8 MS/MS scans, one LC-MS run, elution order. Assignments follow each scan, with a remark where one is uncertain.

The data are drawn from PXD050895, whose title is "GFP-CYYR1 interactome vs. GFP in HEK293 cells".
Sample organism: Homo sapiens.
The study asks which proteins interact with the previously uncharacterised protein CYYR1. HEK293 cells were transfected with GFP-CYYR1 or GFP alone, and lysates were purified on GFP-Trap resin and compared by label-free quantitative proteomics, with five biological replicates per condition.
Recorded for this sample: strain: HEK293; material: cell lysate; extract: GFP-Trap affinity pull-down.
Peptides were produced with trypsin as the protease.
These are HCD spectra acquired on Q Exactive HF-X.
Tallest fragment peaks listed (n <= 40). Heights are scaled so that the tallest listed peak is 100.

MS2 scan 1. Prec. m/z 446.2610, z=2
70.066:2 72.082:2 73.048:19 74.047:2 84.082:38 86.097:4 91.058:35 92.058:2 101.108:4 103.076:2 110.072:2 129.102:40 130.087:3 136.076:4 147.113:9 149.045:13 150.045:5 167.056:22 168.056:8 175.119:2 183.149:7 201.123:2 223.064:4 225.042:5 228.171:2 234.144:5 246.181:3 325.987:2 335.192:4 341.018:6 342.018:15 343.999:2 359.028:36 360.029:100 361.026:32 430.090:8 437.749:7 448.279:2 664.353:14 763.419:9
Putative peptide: KVSELTSK
Posterior probability: 0.90
Other contenders: none
Modifications: none; Share of listed intensity explained: 30%; Protein match: Golgin subfamily A member 4 (GOLGA4, Q13439)
Peak labels: [(147.113, "y1 +K"), (234.144, "y2 +S"), (335.192, "y3 +T"), (448.279, "y4 +L"), (664.353, "y6 +SE"), (763.419, "y7 +V"), (228.171, "b2 +KV"), (129.102, "y1-H2O"), (130.087, "y1-NH3"), (101.108, "a1"), (437.749, "precursor-NH3²⁺"), (72.082, "imm. V"), (84.082, "imm. K-NH3"), (86.097, "imm. L/I")]

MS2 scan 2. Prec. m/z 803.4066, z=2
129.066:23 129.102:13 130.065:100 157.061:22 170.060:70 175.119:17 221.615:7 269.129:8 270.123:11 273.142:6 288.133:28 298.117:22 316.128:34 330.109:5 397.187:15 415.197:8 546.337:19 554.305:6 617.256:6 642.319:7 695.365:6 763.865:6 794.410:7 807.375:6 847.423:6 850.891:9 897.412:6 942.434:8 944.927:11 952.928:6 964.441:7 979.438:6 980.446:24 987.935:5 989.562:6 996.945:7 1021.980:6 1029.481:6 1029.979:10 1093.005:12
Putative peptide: SEREDEVLLVSSSR
Posterior probability: 0.60
Other contenders: none
Peak labels: [(175.119, "y1 +R"), (989.562, "y9"), (695.365, "y12²⁺ +RED"), (617.256, "b5"), (794.410, "precursor-H2O²⁺")]

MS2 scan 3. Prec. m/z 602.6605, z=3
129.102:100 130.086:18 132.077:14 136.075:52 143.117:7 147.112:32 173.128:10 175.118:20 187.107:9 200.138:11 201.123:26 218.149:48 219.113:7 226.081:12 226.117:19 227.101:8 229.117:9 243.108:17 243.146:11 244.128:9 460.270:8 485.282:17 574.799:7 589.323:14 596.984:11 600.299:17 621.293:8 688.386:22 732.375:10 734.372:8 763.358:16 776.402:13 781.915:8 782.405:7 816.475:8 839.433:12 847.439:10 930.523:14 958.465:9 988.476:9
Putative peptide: KDVDAAYLNKVELEAK
Posterior probability: 0.99
Other contenders: none
Modifications: none; Share of listed intensity explained: 71%; Protein match: Keratin, type II cytoskeletal 4 (KRT4, P19013)
Peak labels: [(147.112, "y1 +K"), (218.149, "y2 +A"), (460.270, "y4 +LE"), (589.323, "y5 +E"), (688.386, "y6 +V"), (816.475, "y7 +K"), (930.523, "y8 +N"), (781.915, "y14²⁺"), (839.433, "y15²⁺ +D"), (244.128, "b2 +KD"), (600.299, "b6"), (763.358, "b7 +Y"), (129.102, "y1-H2O"), (130.086, "y1-NH3"), (200.138, "y2-H2O"), (201.123, "y2-NH3"), (226.117, "b2-H2O"), (227.101, "b2-NH3"), (596.984, "precursor-NH3³⁺"), (229.117, "internal VE"), (243.146, "internal NK"), (136.075, "imm. Y")]

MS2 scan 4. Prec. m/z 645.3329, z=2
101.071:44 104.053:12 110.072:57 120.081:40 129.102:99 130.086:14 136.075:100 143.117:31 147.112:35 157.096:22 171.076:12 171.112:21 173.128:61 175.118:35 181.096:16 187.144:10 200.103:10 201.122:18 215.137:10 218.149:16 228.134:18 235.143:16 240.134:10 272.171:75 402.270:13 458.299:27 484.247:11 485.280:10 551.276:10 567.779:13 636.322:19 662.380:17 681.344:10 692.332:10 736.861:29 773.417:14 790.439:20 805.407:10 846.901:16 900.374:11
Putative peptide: QSSDEEVIALAK
Posterior probability: 0.90
Other contenders: none
Modifications: none; Share of listed intensity explained: 25%; Protein match: Transcription elongation factor A protein 2 (TCEA2, Q15560)
Peak labels: [(147.112, "y1 +K"), (218.149, "y2 +A"), (402.270, "y4 +AL"), (129.102, "y1-H2O"), (130.086, "y1-NH3"), (201.122, "y2-NH3"), (101.071, "a1"), (636.322, "precursor-H2O²⁺")]

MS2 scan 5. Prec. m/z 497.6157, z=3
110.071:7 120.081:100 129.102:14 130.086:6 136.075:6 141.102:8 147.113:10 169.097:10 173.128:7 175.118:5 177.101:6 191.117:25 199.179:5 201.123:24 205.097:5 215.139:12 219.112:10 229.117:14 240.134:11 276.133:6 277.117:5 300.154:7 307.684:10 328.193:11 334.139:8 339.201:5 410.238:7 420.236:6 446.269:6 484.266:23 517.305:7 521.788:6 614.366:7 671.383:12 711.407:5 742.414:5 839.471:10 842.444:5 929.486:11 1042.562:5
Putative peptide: ELPAAVAPAGPASLAR
Posterior probability: 0.90
Other contenders: none
Modifications: none; Share of listed intensity explained: 18%; Protein match: 6-phosphogluconolactonase (PGLS, O95336)
Peak labels: [(175.118, "y1 +R"), (446.269, "y4 +SLA"), (517.305, "y5 +A"), (614.366, "y6 +P"), (307.684, "y6²⁺"), (671.383, "y7 +G"), (742.414, "y8 +A"), (839.471, "y9 +P"), (420.236, "y9²⁺"), (215.139, "a2")]

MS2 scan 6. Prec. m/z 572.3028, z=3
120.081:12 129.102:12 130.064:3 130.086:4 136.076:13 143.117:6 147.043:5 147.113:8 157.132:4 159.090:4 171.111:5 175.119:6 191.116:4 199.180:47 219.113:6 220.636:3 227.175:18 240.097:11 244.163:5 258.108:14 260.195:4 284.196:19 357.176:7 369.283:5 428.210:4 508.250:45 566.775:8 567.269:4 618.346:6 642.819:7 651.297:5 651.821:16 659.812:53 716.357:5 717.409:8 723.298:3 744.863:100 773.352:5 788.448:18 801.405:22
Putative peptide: LLGLPYREPAERDW
Posterior probability: 0.90
Other contenders: none
Modifications: none; Share of listed intensity explained: 57%; Protein match: DNA polymerase lambda (POLL, Q9UGP5)
Peak labels: [(773.352, "y6"), (659.812, "y10²⁺"), (716.357, "y11²⁺ +L"), (744.863, "y12²⁺ +G"), (801.405, "y13²⁺ +L"), (227.175, "b2 +LL"), (284.196, "b3 +G"), (651.297, "y10-NH3²⁺"), (199.180, "a2"), (143.117, "internal LG-CO"), (171.111, "internal LG"), (136.076, "imm. Y"), (159.090, "imm. W")]

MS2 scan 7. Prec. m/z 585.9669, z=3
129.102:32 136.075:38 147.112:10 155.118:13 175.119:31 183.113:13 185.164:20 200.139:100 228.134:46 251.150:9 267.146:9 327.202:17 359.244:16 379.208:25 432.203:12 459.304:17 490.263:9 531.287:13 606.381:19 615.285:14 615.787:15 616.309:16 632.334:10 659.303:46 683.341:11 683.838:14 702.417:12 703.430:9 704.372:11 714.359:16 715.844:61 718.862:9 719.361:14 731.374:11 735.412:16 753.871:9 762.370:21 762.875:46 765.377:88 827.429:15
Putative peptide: FFHLAFEEEFGRVK
Posterior probability: 0.90
Other contenders: none
Modifications: none; Share of listed intensity explained: 14%; Protein match: Eukaryotic translation initiation factor 3 subunit I (EIF3I, Q13347)
Peak labels: [(147.112, "y1 +K"), (459.304, "y4 +GRV"), (606.381, "y5 +F"), (735.412, "y6 +E"), (731.374, "y12²⁺"), (432.203, "b3 +FFH"), (129.102, "y1-H2O"), (267.146, "a2")]

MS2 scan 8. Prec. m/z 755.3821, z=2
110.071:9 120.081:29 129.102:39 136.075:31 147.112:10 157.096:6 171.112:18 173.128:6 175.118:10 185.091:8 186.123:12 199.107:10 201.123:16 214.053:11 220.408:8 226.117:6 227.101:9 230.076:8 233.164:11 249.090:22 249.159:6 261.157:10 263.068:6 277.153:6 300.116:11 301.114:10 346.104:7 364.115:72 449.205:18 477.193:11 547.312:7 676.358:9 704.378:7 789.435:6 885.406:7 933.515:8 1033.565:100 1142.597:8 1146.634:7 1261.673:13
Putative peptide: TM[+15.9949]DLPFLEASTLR
Posterior probability: 0.99
Other contenders: none
Modifications: oxidation on M2; Share of listed intensity explained: 59%; Protein match: 1-phosphatidylinositol 4,5-bisphosphate phosphodiesterase gamma-1 (PLCG1, P19174)
Peak labels: [(175.118, "y1 +R"), (547.312, "y5"), (676.358, "y6 +E"), (789.435, "y7 +L"), (1033.565, "y9 +PF"), (1146.634, "y10 +L"), (1261.673, "y11 +D"), (249.090, "b2 +TM[+15.9949]"), (364.115, "b3 +D"), (477.193, "b4 +L"), (185.091, "b2-CH4SO"), (300.116, "b3-CH4SO"), (346.104, "b3-H2O"), (449.205, "a4"), (233.164, "internal FL-CO"), (261.157, "internal FL"), (263.068, "internal M[+15.9949]D"), (120.081, "imm. F")]